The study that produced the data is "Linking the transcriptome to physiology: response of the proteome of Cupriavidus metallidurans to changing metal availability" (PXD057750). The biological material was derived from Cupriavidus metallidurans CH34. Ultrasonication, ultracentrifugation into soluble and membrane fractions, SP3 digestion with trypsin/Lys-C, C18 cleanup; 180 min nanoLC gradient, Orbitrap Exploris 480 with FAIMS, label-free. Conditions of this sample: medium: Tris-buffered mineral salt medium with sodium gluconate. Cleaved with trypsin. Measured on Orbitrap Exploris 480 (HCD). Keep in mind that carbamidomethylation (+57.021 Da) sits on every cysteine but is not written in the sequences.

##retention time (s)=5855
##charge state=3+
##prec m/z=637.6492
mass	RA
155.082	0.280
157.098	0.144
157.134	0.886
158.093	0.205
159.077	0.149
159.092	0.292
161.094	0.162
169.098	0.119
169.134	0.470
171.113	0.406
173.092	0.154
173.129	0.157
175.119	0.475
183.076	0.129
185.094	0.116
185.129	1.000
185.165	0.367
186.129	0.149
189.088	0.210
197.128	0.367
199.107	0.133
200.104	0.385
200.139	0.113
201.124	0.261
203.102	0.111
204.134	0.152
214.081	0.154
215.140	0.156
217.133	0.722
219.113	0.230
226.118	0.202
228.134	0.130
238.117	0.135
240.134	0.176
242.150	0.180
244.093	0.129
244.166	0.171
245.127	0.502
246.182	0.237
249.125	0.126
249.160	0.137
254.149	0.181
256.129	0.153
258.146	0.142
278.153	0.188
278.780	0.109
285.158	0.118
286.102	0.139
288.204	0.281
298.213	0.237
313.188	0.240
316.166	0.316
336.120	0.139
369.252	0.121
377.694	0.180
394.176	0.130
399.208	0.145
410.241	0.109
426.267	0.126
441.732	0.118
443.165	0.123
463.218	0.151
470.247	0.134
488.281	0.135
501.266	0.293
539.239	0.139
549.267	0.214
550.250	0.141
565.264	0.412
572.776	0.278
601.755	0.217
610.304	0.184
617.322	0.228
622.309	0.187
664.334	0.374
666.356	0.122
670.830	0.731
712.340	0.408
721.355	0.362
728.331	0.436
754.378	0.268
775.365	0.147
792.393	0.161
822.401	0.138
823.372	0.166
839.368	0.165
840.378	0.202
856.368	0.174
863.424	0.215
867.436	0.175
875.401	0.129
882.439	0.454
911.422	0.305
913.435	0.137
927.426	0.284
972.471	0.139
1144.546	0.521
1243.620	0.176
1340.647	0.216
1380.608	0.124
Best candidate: IAIAGPMSGSVAQYGDM[Oxidation]VK, high
Modified residues: oxidation on M17
Explained intensity: 22%
Cleavages seen: 8 of 18
Source protein: Leucine/isoleucine/valine transporter subunit, periplasmic-binding component of ABC superfamily (livK1, Q1LKG9)
Protein's organism: Cupriavidus metallidurans
Precursor neutral mass: 1909.926 Da
Fragment annotation: 246.18 = y_2, 565.26 = y_5, 728.33 = y_6, 927.43 = y_8, 185.13 = b_2, 298.21 = b_3, 369.25 = b_4, 426.27 = b_5, 501.27 = y_5-64, 664.33 = y_6-64, 792.39 = y_7-64, 839.37 = y_7-17, 863.42 = y_8-64, 867.44 = b_10-18, 157.13 = a_2
Apparently also in the isolation window: GVPFATPVFDGAHEAEIR, 3+, precursor 638.32. Ions: 157.10 = b_2, 175.12 = y_1, 254.15 = b_3, 288.20 = y_2, 488.28 = y_4, 617.32 = y_5, 882.44 = y_8, 1144.55 = y_10